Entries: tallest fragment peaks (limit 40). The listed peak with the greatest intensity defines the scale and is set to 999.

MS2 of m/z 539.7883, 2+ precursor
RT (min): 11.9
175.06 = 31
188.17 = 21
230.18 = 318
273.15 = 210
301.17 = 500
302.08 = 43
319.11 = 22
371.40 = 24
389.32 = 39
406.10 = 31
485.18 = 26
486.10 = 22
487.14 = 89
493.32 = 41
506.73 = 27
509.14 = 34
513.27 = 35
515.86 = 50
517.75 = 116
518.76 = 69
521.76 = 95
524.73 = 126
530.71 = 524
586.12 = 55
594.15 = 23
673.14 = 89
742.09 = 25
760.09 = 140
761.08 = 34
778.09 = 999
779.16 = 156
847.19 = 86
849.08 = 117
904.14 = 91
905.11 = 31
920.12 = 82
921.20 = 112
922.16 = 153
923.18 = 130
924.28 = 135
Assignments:
m/z 175.06: y1
m/z 319.11: y3
m/z 406.10: y4
m/z 594.15: y6
m/z 778.09: y8
m/z 301.17: b1
m/z 485.18: b3
m/z 586.12: b4
m/z 673.14: b5
m/z 847.19: b7
m/z 904.14: b8
m/z 742.09: b6-H2O
m/z 273.15: a1
m/z 760.09: b6 or y8-H2O
m/z 530.71: precursor-H2O++
m/z 779.16: y8 M+1
m/z 905.11: b8 M+1
First choice: (+229.16)-APSTSSSGR
Conf.: 99%
Mods: a TMT 6/10/11-plex tag on the N-terminus; Monoisotopic mass: 1077.5617 Da; Precursor mass error: +0.3 ppm; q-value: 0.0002; Stretches of unproven order: P2-S3

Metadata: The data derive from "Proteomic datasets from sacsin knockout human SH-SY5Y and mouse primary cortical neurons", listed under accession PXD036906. organism=Mus musculus. The proteins underwent trypsin digestion. Peptides were fragmented with CID. Fragment masses are of low resolution, good to about 0.5 m/z.